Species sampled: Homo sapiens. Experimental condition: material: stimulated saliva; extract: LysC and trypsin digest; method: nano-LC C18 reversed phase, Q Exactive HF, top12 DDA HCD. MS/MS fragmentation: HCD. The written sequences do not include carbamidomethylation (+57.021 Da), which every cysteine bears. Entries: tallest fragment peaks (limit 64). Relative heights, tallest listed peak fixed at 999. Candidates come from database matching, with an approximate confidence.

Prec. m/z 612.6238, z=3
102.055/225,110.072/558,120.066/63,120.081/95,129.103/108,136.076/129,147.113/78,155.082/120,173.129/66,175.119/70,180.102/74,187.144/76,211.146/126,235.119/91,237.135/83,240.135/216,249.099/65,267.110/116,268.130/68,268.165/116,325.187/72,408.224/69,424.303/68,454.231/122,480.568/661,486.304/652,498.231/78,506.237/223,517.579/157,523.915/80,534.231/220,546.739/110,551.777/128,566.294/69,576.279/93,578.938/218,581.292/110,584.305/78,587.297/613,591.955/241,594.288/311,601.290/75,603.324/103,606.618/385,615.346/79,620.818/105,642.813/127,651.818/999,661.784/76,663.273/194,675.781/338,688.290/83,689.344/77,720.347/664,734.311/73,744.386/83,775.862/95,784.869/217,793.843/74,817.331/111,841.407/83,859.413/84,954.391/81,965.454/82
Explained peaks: [(102.06, "y1-H2O"), (110.07, "imm(H)"), (120.07, "y1"), (240.14, "a3"), (249.10, "internal-EH-H2O"), (267.11, "internal-EH"), (268.13, "b3"), (486.30, "y4"), (506.24, "a5"), (534.23, "b5"), (546.74, "b10^2+"), (551.78, "y9^2+"), (587.30, "y10^2+"), (606.62, "precursor-H2O^3+"), (615.35, "y5"), (642.81, "y11-H2O^2+"), (651.82, "y11^2+"), (663.27, "b6"), (675.78, "b12^2+"), (720.35, "y12^2+"), (734.31, "b7"), (744.39, "y6"), (775.86, "y13-H2O^2+"), (784.87, "y13^2+"), (793.84, "b14-NH3^2+"), (841.41, "y7-H2O"), (859.41, "y7")]
Top hit: [Gln->pyro-Glu]-QGVEHEASRDEEPRLT
How sure: secure, 99%
Competing matches: none
PTMs: cyclisation to pyroglutamate on the N-terminus; Monoisotopic mass: 1834.8446 Da; Precursor error: +2.7 ppm; Matched intensity: 60%; Backbone bonds with an ion: 10 of 15; Organism: Homo sapiens; Measured neutral mass: 1834.850 Da; Residues the ladder does not order: Q1-V3, S8-R9, P13-L15